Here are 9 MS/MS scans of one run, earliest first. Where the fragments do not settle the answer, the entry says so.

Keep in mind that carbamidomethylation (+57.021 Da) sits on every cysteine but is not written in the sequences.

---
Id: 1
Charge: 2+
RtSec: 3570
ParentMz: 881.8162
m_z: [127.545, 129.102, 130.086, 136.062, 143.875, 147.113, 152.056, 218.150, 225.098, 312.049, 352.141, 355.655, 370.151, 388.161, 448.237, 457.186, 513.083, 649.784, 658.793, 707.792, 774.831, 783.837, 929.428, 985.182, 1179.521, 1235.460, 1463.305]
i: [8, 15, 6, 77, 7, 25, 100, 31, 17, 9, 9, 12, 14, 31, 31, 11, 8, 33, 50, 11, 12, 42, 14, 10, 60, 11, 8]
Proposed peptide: YSHS(ph)YLS(ph)DSDTEAK
Reliability: 0.20
Could also be: YSHSYLS(ph)DS(ph)DTEAK 0.15; YSHS(ph)YLSDS(ph)DTEAK 0.15; YSHSY(ph)LS(ph)DSDTEAK 0.15; anything else 0.35
Too few site-determining ions to place the modification firmly.
Precursor neutral mass: 1761.618 Da
Fragment matches (best match):
y1-H2O	129.102
y1-NH3	130.086
y1	147.113
y2	218.150
b3-H2O	370.151
b3	388.161
y4	448.237
b4-H3PO4	457.186
y12-H3PO4++	707.792

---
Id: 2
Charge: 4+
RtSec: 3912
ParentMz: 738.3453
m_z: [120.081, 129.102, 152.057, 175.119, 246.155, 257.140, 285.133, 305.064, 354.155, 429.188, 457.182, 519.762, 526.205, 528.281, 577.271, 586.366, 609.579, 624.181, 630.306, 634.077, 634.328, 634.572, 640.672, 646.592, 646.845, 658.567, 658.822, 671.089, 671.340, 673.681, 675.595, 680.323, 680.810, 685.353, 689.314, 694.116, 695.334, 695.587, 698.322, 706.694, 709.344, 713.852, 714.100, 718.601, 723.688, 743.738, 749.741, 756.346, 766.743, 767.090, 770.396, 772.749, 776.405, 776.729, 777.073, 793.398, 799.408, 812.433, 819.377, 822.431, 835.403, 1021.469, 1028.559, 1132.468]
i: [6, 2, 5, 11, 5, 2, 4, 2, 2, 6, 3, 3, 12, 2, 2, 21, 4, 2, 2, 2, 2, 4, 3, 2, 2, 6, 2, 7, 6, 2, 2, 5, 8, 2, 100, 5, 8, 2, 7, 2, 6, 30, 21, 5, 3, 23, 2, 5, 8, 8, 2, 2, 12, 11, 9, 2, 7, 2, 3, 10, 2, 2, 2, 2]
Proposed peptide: GDFHS(ph)PIVLGRPPNTEDRES(ph)PSVKR
Reliability: 0.90
Share of listed intensity explained: 34%; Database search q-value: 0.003; From protein: Myocyte-specific enhancer factor 2A (MEF2A, Q02078); Residues: 475-499; Precursor neutral mass: 2949.352 Da
Fragment matches:
immonium F	120.081
y1	175.119
a4	429.188
b4	457.182
y8++	519.762
b5-H3PO4	526.205
y9-H3PO4++	528.281
y9++	577.271
y5	586.366
b5	624.181
b11++	630.306
y22++++	658.567
y22++++ isotope	658.822
y23++++	695.334
y23++++ isotope	695.587
precursor-H3PO4++++	713.852
precursor-H3PO4++++ isotope	714.100
y20+++	776.405
b8-H3PO4	835.403

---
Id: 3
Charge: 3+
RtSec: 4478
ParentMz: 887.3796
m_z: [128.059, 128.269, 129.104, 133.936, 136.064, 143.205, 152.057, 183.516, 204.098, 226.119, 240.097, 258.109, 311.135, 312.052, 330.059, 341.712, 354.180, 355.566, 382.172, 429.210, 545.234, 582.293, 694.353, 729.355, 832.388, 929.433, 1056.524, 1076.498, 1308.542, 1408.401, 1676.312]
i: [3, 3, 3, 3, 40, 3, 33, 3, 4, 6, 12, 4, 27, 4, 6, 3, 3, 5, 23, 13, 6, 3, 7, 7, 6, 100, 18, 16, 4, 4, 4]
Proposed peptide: (pyro)-QQAAYYAQTS(ph)PQGM(ox)PQHPPAPQGQ
Reliability: 0.70
Could also be: (pyro)-QQAAYY(ph)AQTSPQGM(ox)PQHPPAPQGQ 0.10; (pyro)-QQAAYYAQT(ph)SPQGM(ox)PQHPPAPQGQ 0.10
Too few site-determining ions to place the modification firmly.
From protein: Far upstream element-binding protein 1 (FUBP1, Q96AE4); Residues: 621-644; Precursor neutral mass: 2659.117 Da
Fragment matches (best match):
y2	204.098
b2	240.097
b3	311.135
a4	354.180
b4	382.172
y4	429.210
b5	545.234
y7	694.353
y10	1056.524

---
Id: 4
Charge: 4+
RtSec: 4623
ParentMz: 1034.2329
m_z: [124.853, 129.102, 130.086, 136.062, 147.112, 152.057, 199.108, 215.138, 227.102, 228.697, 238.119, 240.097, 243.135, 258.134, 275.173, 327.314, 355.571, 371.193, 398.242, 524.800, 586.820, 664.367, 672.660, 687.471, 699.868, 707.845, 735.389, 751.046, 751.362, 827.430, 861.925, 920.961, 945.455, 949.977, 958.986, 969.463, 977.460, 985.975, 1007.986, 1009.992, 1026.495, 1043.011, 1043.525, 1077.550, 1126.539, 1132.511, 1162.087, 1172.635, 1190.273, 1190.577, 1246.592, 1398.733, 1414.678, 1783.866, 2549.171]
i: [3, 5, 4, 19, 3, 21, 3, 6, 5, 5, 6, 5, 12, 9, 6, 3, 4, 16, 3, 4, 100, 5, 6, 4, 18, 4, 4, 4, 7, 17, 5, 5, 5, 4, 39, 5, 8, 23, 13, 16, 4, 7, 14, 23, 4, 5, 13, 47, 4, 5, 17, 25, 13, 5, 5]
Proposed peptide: LEQPEEDKYSKPTAPAPS(ph)APPS(ph)PSAPEPPKADLFEQK
Reliability: 0.55
Could also be: LEQPEEDKYS(ph)KPTAPAPSAPPS(ph)PSAPEPPKADLFEQK 0.15; LEQPEEDKYSKPT(ph)APAPSAPPS(ph)PSAPEPPKADLFEQK 0.15; anything else 0.15
Too few site-determining ions to place the modification firmly.
From protein: Protein AF-17 (MLLT6, P55198); Residues: 361-397; Precursor neutral mass: 4132.902 Da
Fragment matches (best match):
y1-H2O	129.102
y1-NH3	130.086
y1	147.112
internal PT	199.108
a2	215.138
internal PE	227.102
b2	243.135
y2	275.173
b3	371.193
internal KPTA	398.242
y10++	586.820
y5	664.367
y12++	699.868
y13++	735.389
y15++	827.430
y18-H3PO4++	958.986
b8	969.463
y18++	1007.986
y21-H3PO4++	1126.539
b9	1132.511
y10	1172.635
y12	1398.733

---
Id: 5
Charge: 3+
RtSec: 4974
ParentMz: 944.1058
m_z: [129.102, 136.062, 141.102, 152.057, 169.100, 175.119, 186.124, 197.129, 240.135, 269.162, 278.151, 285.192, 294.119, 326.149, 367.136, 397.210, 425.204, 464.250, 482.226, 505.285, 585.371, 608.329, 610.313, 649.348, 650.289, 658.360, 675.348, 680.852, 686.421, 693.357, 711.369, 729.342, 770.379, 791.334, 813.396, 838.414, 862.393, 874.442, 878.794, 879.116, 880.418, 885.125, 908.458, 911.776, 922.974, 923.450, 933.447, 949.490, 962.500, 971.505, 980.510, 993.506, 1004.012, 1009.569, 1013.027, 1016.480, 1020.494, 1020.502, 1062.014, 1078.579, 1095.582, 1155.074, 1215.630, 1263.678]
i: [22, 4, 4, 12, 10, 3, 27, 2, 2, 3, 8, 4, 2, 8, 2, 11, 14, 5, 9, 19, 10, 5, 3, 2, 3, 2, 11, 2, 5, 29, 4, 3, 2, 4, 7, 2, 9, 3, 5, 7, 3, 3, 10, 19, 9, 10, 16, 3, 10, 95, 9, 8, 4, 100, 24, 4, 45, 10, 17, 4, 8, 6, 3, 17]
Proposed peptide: (pyro)-QDVVGKT(ph)PPSTTVGSHS(ph)PPETPVLTR
Reliability: 0.98
Share of listed intensity explained: 61%; From protein: MYND-type zinc finger-containing chromatin reader ZMYND8 (ZMYND8, Q9ULU4); Residues: 740-765; Precursor neutral mass: 2829.296 Da
Fragment matches:
y1	175.119
y3-H2O++	186.124
internal PV	197.129
internal VGK	285.192
internal GKT(ph)	367.136
a4	397.210
b4	425.204
b5	482.226
y9++	505.285
y5	585.371
y11-H3PO4++	608.329
b6	610.313
y6	686.421
b7-H3PO4	693.357
y13++	729.342
b7	791.334
b17-H3PO4++	862.393
y17-H3PO4++	874.442
y18-H3PO4++	922.974
y17++	923.450
y19-H3PO4++	971.505
y9	1009.569
y19++	1020.494
y20-H3PO4++	1062.014
y10-H3PO4	1078.579

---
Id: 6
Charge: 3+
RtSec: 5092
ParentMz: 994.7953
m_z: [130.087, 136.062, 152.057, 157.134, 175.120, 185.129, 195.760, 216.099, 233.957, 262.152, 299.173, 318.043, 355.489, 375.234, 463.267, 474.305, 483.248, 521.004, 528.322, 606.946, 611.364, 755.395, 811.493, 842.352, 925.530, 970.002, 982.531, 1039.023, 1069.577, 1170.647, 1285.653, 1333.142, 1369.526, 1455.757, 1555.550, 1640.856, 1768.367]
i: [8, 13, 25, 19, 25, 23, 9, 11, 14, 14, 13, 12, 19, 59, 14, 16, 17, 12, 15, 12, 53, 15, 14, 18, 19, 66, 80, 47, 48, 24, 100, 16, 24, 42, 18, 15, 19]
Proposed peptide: ALNTTDSSSS(ph)PSLADGIDTSGGGSIHVISR
Reliability: 0.40
Could also be: ALNTTDSS(ph)SSPSLADGIDTSGGGSIHVISR 0.15; ALNTTDS(ph)SSSPSLADGIDTSGGGSIHVISR 0.10; ALNTTDSSS(ph)SPSLADGIDTSGGGSIHVISR 0.10; anything else 0.25
Too few site-determining ions to place the modification firmly.
Precursor neutral mass: 2981.364 Da
Fragment matches (best match):
a2	157.134
y1	175.120
b2	185.129
internal NT	216.099
y2	262.152
b3	299.173
y3	375.234
y9++	463.267
y4	474.305
y5	611.364
y9	925.530
y20++	970.002
y11	1069.577
y13	1285.653
y15	1455.757

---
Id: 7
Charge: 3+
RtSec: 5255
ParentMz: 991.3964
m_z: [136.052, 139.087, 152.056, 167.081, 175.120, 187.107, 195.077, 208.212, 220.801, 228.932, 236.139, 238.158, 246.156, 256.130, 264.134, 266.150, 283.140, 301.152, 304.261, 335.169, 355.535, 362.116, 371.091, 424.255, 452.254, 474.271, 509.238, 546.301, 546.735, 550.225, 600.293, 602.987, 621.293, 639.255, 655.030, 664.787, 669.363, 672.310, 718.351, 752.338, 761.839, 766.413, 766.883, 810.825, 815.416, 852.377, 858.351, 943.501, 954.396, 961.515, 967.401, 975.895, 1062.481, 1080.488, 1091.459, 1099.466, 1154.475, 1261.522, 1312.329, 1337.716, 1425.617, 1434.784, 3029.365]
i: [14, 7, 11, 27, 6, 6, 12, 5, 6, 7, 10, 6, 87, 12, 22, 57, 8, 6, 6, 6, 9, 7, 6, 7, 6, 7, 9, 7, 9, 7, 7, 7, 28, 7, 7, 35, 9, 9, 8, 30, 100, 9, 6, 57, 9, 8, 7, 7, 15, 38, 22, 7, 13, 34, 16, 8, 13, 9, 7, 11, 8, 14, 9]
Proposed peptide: SVS(ph)PVQDLDDDTPPS(ph)PAHSDMPYDAR
Reliability: 0.95
Share of listed intensity explained: 44%; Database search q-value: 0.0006; From protein: Forkhead box protein N3 (FOXN3, O00409); Residues: 83-108; Precursor neutral mass: 2971.167 Da
Fragment matches:
y1	175.120
b2	187.107
y2	246.156
b3-H3PO4	256.130
b5-H3PO4	452.254
b5	550.225
y5	621.293
internal PAHSDM	639.255
y12-H3PO4++	664.787
y6	752.338
y14-H3PO4++	761.839
y14++	810.825
y8	954.396
y9	1091.459
y22++	1261.522
y13-H3PO4	1425.617

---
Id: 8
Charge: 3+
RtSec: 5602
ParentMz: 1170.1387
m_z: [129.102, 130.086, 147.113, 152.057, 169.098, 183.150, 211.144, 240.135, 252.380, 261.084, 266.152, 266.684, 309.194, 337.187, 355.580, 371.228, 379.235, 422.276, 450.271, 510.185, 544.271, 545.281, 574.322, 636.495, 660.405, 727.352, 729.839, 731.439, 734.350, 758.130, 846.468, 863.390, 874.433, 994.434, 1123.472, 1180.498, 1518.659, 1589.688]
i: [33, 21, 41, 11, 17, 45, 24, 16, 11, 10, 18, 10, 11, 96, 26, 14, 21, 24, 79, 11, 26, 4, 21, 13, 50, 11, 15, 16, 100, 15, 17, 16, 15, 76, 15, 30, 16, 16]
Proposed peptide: LPPAAPIADSENNNSTMAS(ph)AS(ph)EGEMECGQELK
Reliability: 0.35
Could also be: LPPAAPIADSENNNS(ph)TMASAS(ph)EGEMECGQELK 0.15; LPPAAPIADSENNNST(ph)MASAS(ph)EGEMECGQELK 0.10; LPPAAPIADSENNNS(ph)TMAS(ph)ASEGEMECGQELK 0.10; anything else 0.30
Too few site-determining ions to place the modification firmly.
Precursor neutral mass: 3507.394 Da
Fragment matches (best match):
y1-H2O	129.102
y1-NH3	130.086
y1	147.113
internal PA	169.098
a2	183.150
b2	211.144
internal PAA	240.135
internal PPA	266.152
internal PPAA	337.187
y3-H2O	371.228
b4	379.235
a5	422.276
b5	450.271
y5	574.322
b7	660.405
b8	731.439
y6	734.350
b9	846.468
y7	863.390
y8	994.434
y9	1123.472
y10	1180.498

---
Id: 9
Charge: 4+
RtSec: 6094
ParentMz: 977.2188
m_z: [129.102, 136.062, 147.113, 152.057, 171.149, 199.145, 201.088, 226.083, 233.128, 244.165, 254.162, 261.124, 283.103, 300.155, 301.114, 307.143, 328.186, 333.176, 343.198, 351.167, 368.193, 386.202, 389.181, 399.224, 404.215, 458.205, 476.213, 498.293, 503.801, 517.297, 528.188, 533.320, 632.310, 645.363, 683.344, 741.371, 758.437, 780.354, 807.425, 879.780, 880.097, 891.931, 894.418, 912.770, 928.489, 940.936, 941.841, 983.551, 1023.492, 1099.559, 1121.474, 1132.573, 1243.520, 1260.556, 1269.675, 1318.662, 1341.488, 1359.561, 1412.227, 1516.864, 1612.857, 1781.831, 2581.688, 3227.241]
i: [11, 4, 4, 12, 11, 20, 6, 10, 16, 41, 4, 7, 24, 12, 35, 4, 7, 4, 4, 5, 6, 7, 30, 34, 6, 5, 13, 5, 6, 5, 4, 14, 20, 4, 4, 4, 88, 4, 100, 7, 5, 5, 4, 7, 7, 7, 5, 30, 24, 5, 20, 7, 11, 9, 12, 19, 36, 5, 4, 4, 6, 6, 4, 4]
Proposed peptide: ENGLPYQSPSVPGSMKLS(ph)PQDPRPLS(ph)PGALQLAGEK
Reliability: 0.65
Could also be: ENGLPYQSPSVPGS(ph)MKLSPQDPRPLS(ph)PGALQLAGEK 0.15; ENGLPYQS(ph)PSVPGSMKLSPQDPRPLS(ph)PGALQLAGEK 0.10; anything else 0.10
Too few site-determining ions to place the modification firmly.
From protein: Histone-lysine N-methyltransferase, H3 lysine-79 specific (DOT1L, Q8TEK3); Residues: 809-844; Precursor neutral mass: 3904.846 Da
Fragment matches (best match):
y1-H2O	129.102
y1	147.113
b2-H2O	226.083
internal PY-CO	233.128
internal PR	254.162
internal PY	261.124
b3-H2O	283.103
b3	301.114
y3	333.176
y4-H2O	386.202
internal PYQ	389.181
y4	404.215
internal PYQS	476.213
y5	517.297
y6	645.363
y7	758.437
y15++	807.425
y10	983.551
y25-H3PO4++	1318.662

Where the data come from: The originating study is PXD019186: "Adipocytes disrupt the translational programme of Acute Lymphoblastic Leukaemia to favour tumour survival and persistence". The origin of the sample is Homo sapiens. Experimental condition: strain: Nalm-6; material: leukaemia cells isolated from co-culture; health: acute lymphoblastic leukaemia; medium: RPMI 1640 with 10% FBS; extract: phosphopeptides (TiO2 enrichment). The sample was digested using trypsin. Note that the instrument was Q Exactive.